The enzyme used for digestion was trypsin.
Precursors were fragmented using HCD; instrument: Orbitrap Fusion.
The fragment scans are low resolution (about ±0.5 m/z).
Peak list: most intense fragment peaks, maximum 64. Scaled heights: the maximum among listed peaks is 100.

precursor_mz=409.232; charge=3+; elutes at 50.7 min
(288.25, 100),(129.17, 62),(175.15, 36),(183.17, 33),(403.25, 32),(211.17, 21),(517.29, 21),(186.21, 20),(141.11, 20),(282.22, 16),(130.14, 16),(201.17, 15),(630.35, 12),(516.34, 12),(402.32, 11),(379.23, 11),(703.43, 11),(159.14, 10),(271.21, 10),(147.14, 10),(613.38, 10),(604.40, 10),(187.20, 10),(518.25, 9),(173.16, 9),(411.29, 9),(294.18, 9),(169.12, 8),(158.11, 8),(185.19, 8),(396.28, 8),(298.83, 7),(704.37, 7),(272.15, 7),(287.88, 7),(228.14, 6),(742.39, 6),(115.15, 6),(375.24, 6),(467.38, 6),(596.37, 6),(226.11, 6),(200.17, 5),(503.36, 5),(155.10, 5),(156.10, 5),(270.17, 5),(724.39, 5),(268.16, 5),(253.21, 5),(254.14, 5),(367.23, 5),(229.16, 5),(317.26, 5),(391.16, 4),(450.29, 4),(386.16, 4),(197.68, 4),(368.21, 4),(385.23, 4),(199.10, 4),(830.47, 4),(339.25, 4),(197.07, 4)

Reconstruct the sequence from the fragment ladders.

For the precursor at m/z 409.232 in charge state 3+, the neutral mass is 1224.674 Da.

For the y series, read from the C-terminus and start from water plus a proton (19.018):
y1 175.15: +156.13 = R
y2 288.25: +113.10 = L/I
y3 403.25: +115.00 = D
y4 516.34: +113.09 = L/I
y5 630.35: +114.01 = N
y7 830.47: +200.12 = possibly A + E, or L/I + S, or T + V (order not shown)
What is left from the last y ion to MH+: 395.21 = an open gap

b ions: N-terminus first, starting mass one proton (1.007):
b2 186.21: +185.20 = possibly A + N, or G + K/Q (order not shown)
b4 396.28: +210.07 = possibly L/I + P (order not shown)
b5 467.38: +71.10 = A
b6 596.37: +128.99 = E

What the steps support is (185.20 Da)(210.07 Da)AENLDLR; they leave the rest open. Read L as L or I.

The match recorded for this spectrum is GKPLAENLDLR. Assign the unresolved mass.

185.20 Da is GK, whose residues add up to 185.116.
210.07 Da is PL, whose residues add up to 210.137.
The peptide's calculated mass is 1224.683 Da.

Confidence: 0.99
Assigned peaks: y2 (288.25), y1 (175.15), y3 (403.25), b10-H2O++ (517.29), b2 (186.21), y5 (630.35), y4 (516.34), b4-NH3 (379.23), y2-NH3 (271.21), y5-NH3 (613.38), b2-NH3 (169.12), a2 or y1-NH3 (158.11), b4 (396.28), b6++ (298.83), y6-NH3 (742.39), b5 (467.38), b6 (596.37), y2-H2O (270.17), b5-NH3 (450.29), y3-H2O (385.23), y7 (830.47)